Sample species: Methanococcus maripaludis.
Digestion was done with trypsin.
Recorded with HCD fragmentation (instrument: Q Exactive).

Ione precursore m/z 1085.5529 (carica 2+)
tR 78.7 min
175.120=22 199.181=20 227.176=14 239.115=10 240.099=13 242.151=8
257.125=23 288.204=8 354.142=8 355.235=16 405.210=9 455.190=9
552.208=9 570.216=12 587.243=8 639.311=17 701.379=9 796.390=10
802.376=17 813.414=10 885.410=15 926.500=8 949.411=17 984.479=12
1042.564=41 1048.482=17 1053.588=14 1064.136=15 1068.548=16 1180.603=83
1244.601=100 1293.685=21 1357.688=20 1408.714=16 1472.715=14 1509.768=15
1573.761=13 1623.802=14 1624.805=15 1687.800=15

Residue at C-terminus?
Arginine (R).

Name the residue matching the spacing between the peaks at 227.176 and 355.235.
Observed difference: 128.059. Matching residue: glutamine (Q). Residue mass: 128.059.

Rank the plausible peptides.
LIQQNTDLPVVM(ox)YSFTER - confident

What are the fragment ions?
y10 = 1244.601, y10-CH4SO = 1180.603, QQ internal = 257.125, y1 = 175.120, y11-CH4SO = 1293.685, a2 = 199.181, y11 = 1357.688, y5 = 639.311, y7 = 949.411, y6 = 802.376, y8 = 1048.482, y12-CH4SO = 1408.714, b3 = 355.235, y7-CH4SO = 885.410, y14-CH4SO isotope = 1624.805, y14 = 1687.800, y13-CH4SO = 1509.768, b2 = 227.176, y14-CH4SO = 1623.802, y12 = 1472.715, y13 = 1573.761, y8-CH4SO = 984.479, b7 = 813.414, b7-NH3 = 796.390, y3 = 405.210, IQ internal = 242.151, b8 = 926.500

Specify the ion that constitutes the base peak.
Identity of m/z 1244.601: y10 - the last 10 residues (PVVMYSFTER), charge 1+.

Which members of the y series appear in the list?
y1, y3, y5, y6, y7, y8, y10, y11, y12, y13 and y14.

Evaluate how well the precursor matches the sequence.
Calculated m/z: 1085.5461; error: +6.3 ppm.